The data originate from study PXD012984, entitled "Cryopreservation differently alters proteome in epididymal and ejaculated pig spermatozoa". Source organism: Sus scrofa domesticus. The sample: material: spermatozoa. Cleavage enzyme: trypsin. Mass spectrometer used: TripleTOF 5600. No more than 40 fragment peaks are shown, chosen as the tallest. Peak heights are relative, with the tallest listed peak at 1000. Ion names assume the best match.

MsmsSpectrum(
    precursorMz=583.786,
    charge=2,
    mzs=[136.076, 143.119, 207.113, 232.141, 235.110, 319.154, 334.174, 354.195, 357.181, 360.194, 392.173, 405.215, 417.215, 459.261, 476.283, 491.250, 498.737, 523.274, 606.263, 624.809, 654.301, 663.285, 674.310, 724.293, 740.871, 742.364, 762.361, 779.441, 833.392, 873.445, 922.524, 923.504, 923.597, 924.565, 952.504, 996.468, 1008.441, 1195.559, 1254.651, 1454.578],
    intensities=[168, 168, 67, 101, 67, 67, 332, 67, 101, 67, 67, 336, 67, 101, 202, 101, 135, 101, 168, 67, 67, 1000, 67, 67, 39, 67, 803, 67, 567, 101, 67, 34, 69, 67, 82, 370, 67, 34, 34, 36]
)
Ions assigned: 136.08 [imm Y] | 143.12 [a2+] | 207.11 [internal YA-CO] | 232.14 [y2+] | 235.11 [internal YA] | 334.17 [b3+] | 392.17 [y3+] | 405.22 [b4+] | 498.74 [y9++] | 606.26 [y5+] | 663.29 [y6+] | 762.36 [y7+] | 833.39 [y8+] | 996.47 [y9+]
Peptide candidates:
1) GIYAVGDVC(cam)GR | confident
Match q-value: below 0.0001 | Neutral mass: 1165.557 Da | Order not fixed by the main ion series: G1-I2, D7-V8, G10-R11